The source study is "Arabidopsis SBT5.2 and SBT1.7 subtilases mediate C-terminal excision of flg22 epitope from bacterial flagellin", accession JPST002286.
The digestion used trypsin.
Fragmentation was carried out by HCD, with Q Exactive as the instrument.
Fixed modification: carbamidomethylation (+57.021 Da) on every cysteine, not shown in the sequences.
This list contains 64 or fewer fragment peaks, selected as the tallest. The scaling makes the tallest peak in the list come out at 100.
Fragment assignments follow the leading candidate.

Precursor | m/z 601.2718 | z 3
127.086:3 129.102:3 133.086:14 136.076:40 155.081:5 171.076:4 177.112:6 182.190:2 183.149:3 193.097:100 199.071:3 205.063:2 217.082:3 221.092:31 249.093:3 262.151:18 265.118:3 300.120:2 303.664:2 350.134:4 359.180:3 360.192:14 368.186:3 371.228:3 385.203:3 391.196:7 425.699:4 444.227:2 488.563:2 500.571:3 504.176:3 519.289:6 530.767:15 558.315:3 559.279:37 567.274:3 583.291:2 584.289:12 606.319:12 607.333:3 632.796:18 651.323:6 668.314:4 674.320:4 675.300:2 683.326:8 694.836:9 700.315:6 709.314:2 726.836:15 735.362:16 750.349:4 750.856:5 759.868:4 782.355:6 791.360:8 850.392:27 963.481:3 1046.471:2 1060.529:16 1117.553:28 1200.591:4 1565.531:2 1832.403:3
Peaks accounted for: y2 +SR (262.15); y3 +E (391.20); y4 +K (519.29); y5 +S (606.32); y5²⁺ (303.66); y6 +E (735.36); y6²⁺ (368.19); y7 +D (850.39); y7²⁺ (425.70); y8 +I (963.48); y9 +P (1060.53); y9²⁺ (530.77); y10 +G (1117.55); y10²⁺ (559.28); y11²⁺ +M[+15.9949] (632.80); y12²⁺ +T (683.33); y13²⁺ +S (726.84); y14²⁺ +E (791.36); b2 +GY (221.09); b3 +E (350.13); y6-H2O²⁺ (359.18); y11-CH4SO (1200.59); y12-CH4SO²⁺ (651.32); y12-H2O²⁺ (674.32); y13-CH4SO²⁺ (694.84); y14-H2O²⁺ (782.36); a2 (193.10); GP-CO internal (127.09); GP internal (155.08); ES-H2O internal (199.07); M[+15.9949]G internal (205.06); ES internal (217.08); TM[+15.9949] internal (249.09); Y immonium (136.08)
Proposed peptides:
1. GYESTM[+15.9949]GPIDESKESR: very high
Modifications: oxidation on M6; Formula: C73H116N20O31S; Calculated monoisotopic mass: 1800.7836 Da; Precursor error: +5.5 ppm; Matched intensity: 79%; Bonds covered: 13 of 15; Precursor neutral mass: 1800.794 Da; Residues whose order the peaks leave open: G1-Y2, S15-R16